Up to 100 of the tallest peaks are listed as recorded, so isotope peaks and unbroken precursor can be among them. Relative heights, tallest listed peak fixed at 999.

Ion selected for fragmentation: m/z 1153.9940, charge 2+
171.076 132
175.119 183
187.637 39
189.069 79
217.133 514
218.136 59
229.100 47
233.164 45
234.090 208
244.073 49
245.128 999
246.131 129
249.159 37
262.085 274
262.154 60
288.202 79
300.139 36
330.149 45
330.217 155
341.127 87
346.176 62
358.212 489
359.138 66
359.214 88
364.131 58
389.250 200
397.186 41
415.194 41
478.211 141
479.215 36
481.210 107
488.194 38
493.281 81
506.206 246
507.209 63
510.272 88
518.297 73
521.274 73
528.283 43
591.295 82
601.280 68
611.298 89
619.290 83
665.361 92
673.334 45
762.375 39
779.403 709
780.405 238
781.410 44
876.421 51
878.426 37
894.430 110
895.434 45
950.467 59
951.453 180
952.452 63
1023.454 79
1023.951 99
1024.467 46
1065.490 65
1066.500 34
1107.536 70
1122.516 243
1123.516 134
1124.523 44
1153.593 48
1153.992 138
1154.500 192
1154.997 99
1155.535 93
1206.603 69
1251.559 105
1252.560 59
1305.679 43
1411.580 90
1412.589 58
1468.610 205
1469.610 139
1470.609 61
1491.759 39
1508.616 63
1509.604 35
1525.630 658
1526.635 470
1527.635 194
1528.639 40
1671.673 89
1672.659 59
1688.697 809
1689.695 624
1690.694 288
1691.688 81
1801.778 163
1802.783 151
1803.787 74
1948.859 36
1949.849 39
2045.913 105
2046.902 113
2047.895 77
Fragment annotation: 245.128 int. PF, 1688.697 y15, 779.403 y6, 1525.630 y14, 1689.695 y15 isotope, 217.133 int. PF-CO, 358.212 int. PFI, 1526.635 y14 isotope, 1690.694 y15 2nd isotope, 262.085 b2, 506.206 b4, 1122.516 y10, 780.405 y6 isotope, 234.090 a2, 1468.610 y13, 389.250 y3, 1527.635 y14 2nd isotope, 1154.500 parent++ isotope, 175.119 y1, 951.453 y8, 1801.778 y16, 1802.783 y16 isotope, 478.211 a4, 1469.610 y13 isotope, 1153.992 parent++, 1123.516 y10 isotope, 246.131 int. PF isotope, 2046.902 y18 isotope, 894.430 y7, 1251.559 y11, 2045.913 y18, 1023.951 y18++ isotope, 1154.997 parent++ 2nd isotope, 665.361 y5, 1411.580 y12, 1671.673 y15-NH3, 359.214 int. PFI isotope, 341.127 b3-H2O, 619.290 b5, 591.295 a5, 1691.688 y15 3rd isotope, 1023.454 y18++, 288.202 y2, 2047.895 y18 2nd isotope, 1803.787 y16 2nd isotope, 521.274 int. PFIY, 518.297 y4, 601.280 b5-H2O, 359.138 b3, 1065.490 y9, 1508.616 y14-NH3, 952.452 y8 isotope, 507.209 b4 isotope, 346.176 int. TPF, 1470.609 y13 2nd isotope, 1252.560 y11 isotope, 218.136 int. PF-CO isotope, 1412.589 y12 isotope, 876.421 y7-H2O, 244.073 b2-H2O, 895.434 y7 isotope, 1124.523 y10 2nd isotope, 781.410 y6 2nd isotope, 1528.639 y14 3rd isotope, 1949.849 y17 isotope, 762.375 y6-NH3, 488.194 b4-H2O, 479.215 a4 isotope, 1948.859 y17, 1066.500 y9 isotope
Leading candidate: C[Carbamidomethyl]TPFIYGGC[Carbamidomethyl]EGNGN[Deamidated]NFETLR
Chance of being right: 95%
Other possibilities: none
Modifications: carbamidomethylation on C1, carbamidomethylation on C9 and deamidation on N14
Error: +0.1 ppm
Cleavages seen: 18 of 19
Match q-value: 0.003
Measured neutral mass: 2305.973 Da

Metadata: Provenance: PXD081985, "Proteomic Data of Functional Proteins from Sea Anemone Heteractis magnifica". Conditions of this sample: organism: Heteractis magnifica; material: tentacle tissue. Proteins were cut into peptides with trypsin. Note that the data were acquired on Q Exactive with HCD fragmentation.